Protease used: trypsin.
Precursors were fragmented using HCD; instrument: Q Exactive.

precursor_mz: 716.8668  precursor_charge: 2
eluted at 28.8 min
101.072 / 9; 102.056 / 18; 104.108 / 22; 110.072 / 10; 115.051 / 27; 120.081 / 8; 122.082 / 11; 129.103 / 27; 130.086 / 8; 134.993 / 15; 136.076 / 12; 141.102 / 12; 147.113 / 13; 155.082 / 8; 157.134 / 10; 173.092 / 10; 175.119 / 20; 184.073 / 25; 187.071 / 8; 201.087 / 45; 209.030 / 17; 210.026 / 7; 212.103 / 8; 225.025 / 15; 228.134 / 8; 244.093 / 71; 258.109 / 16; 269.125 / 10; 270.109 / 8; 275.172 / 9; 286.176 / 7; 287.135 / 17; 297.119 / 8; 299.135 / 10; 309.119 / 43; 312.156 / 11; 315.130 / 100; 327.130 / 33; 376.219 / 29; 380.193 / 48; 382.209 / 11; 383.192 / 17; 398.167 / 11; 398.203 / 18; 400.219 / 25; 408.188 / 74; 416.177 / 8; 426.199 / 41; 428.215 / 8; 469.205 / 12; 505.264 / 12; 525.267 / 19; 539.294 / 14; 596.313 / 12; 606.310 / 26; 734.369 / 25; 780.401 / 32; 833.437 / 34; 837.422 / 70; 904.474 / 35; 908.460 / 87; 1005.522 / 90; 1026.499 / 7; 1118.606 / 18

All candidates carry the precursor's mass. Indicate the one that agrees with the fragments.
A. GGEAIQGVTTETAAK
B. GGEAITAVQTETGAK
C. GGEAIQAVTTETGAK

B, GGEAITAVQTETGAK. Compare the matched b and y ions: 7 for A, 14 for B and 11 for C.

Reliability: 99%
Peak labels:
Imm-Q	101.072
Imm-E	102.056
b2	115.051
y1-H2O	129.103
y1-NH3	130.086
y1	147.113
b3	244.093
internal-GEA	258.109
y3	275.172
internal-AIT	286.176
a4	287.135
b4-H2O	297.119
b4	315.130
y4	376.219
a5	400.219
b5	428.215
y5	505.264
y6	606.310
y7	734.369
y8	833.437
y9	904.474
y10	1005.522
y11	1118.606